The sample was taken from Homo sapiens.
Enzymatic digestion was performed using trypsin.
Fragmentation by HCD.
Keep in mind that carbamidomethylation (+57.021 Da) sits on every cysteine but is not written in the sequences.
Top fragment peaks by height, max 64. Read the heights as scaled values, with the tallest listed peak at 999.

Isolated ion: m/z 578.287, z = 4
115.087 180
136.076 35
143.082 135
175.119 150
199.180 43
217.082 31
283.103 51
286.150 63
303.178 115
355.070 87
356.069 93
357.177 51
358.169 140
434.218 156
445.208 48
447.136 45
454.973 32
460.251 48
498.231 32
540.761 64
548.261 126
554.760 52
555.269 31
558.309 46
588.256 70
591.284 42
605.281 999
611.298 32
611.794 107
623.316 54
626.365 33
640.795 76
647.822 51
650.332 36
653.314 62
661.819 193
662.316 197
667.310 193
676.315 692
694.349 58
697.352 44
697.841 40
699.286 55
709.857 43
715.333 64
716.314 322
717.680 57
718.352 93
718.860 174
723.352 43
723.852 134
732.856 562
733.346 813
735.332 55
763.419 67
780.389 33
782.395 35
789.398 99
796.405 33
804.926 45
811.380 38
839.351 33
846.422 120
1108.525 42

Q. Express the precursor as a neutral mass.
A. Evaluating 4 × (m/z − 1.00728) gives 2309.119 Da.

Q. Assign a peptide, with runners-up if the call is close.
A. AATDDDLHRINELIQGNMQR
Confidence: 0.99

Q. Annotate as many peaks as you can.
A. a2 115.087 | b2 143.082 | y1 175.119 | TD internal 217.082 | y2-NH3 286.150 | y2 303.178 | INE internal 357.177 | y3 434.218 | TDDD internal 447.136 | b9++ 498.231 | y4 548.261 | y5-NH3 588.256 | y5 605.281 | b11++ 611.794 | b12-H2O++ 667.310 | b12++ 676.315 | y6-NH3 716.314 | y18+++ 723.352 | b13-H2O++ 723.852 | b13++ 732.856 | y6 733.346 | b14-H2O++ 780.389 | b14++ 789.398 | y13-NH3++ 796.405 | y13++ 804.926 | b8 839.351 | y7 846.422

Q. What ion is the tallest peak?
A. The peak at m/z 605.281 is assigned to y5, which represents the last 5 residues (GNMQR), charge 1+.